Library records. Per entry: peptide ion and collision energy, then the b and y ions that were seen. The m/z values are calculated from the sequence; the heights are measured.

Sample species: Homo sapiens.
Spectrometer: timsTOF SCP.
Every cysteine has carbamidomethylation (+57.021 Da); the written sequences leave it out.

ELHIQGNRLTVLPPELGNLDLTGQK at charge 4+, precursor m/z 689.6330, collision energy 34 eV
433.2405 1000 <y4>
1284.6794 1000 <y12>
849.4703 826 <b15++>
687.8962 686 <b12++>
774.4356 674 <y7>
1374.7852 674 <b12>
546.3246 628 <y5>
631.3542 500 <b11++>
661.3516 500 <y6>
621.3355 128 <b5>

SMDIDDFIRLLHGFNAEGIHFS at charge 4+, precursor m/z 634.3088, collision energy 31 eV
608.2807 1000 <y11++>
511.2405 949 <y9++>
760.3624 752 <y7>
560.2827 684 <y5>
1078.4952 684 <y10>
334.1067 632 <b3>
253.1183 547 <y2>
390.1772 487 <y3>
874.4053 419 <y8>

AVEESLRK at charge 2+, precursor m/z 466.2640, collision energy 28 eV
761.4152 1000 <y6>
632.3726 693 <y5>
503.3300 488 <y4>
416.2980 399 <y3>
300.1554 310 <b3>
303.2139 310 <y2>
429.1980 282 <b4>
785.4152 264 <b7>
516.2300 135 <b5>